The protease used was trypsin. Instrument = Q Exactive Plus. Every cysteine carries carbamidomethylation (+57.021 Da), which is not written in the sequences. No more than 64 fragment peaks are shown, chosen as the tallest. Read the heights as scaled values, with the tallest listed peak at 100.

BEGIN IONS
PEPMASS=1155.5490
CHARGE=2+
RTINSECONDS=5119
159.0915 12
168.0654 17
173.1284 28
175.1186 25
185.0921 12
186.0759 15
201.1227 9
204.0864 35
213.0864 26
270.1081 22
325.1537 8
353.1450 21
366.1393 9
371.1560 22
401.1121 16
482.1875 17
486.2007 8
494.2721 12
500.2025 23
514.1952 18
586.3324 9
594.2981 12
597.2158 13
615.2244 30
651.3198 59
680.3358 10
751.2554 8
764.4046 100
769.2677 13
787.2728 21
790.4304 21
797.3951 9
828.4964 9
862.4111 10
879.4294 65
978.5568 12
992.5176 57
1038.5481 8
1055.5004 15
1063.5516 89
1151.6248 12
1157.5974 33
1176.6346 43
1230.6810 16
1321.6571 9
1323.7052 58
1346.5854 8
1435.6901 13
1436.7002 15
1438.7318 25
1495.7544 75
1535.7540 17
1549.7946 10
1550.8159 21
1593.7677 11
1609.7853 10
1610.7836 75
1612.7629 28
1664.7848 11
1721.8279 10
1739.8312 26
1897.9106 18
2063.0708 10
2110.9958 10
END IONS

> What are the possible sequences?
1. SIPDGTEN(+0.98)GDFLALDLGGTNFR (prob. 99%)

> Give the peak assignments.
764.4046 = y7 | 1063.5516 = y10 | 1495.7544 = y14 | 1610.7836 = y15 | 879.4294 = y8 | 651.3198 = y6 | 1323.7052 = y12 | 992.5176 = y9 | 1176.6346 = y11 | 615.2244 = internal PDGTEN(+0.98) | 173.1284 = a2 | 213.0864 = internal PD | 1739.8312 = y16 | 175.1186 = y1 | 1438.7318 = y13 | 270.1081 = internal PDG | 371.1560 = internal PDGT | 1897.9106 = y18 | 1055.5004 = y20++ | 185.0921 = internal PD-CO | 594.2981 = y5 | 1593.7677 = y15-NH3 | 862.4111 = y8-NH3 | 1721.8279 = y16-H2O | 201.1227 = b2

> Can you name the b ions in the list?
b2.

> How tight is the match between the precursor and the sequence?
theoretical_mz=1155.5479; error=+1.0 ppm.

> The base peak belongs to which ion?
m/z 764.4046 is y7: the last 7 residues (LGGTNFR), charge 1+.